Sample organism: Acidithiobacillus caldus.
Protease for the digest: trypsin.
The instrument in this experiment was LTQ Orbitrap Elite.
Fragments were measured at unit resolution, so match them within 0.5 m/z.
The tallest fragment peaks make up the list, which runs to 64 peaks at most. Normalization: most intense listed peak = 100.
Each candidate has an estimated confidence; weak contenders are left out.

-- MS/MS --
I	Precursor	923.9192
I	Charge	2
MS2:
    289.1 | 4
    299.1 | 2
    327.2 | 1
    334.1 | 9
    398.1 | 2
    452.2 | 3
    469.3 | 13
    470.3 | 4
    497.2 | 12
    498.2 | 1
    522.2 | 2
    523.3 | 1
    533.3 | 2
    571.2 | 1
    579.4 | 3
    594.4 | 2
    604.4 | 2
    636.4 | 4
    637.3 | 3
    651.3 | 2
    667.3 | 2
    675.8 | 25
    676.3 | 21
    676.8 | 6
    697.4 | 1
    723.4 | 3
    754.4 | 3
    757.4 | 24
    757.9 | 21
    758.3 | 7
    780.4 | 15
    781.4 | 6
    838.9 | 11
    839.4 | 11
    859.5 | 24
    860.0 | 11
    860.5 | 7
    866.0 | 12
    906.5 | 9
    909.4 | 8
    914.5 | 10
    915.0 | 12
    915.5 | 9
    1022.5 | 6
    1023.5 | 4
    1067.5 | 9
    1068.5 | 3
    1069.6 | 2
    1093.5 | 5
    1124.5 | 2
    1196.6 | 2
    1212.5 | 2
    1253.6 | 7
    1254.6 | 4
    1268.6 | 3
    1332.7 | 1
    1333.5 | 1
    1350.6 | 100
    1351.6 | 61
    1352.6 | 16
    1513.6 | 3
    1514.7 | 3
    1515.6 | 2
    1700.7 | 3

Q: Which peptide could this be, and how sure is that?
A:
1. VAYYPGCALEGSGGPYDK (firm)

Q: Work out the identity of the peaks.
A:
334.1 → b3
469.3 → a4
497.2 → b4
498.2 → b4 iso1
522.2 → y4
579.4 → y5
594.4 → b5
636.4 → y6
651.3 → b6
675.8 → y14 2+
723.4 → y7
754.4 → b7
757.4 → y15 2+
780.4 → y8
781.4 → y8 iso1
838.9 → y16 2+
909.4 → y9
915.0 → precursor-H2O 2+
1022.5 → y10
1023.5 → y10 iso1
1067.5 → b10
1068.5 → b10 iso1
1093.5 → y11
1124.5 → b11
1196.6 → y12
1253.6 → y13
1254.6 → y13 iso1
1268.6 → b13
1350.6 → y14
1351.6 → y14 iso1
1513.6 → y15
1514.7 → y15 iso1
1700.7 → b17

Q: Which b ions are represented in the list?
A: b3, b4, b5, b6, b7, b10, b11, b13 and b17.

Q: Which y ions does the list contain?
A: y4, y5, y6, y7, y8, y9, y10, y11, y12, y13, y14, y15 and y16.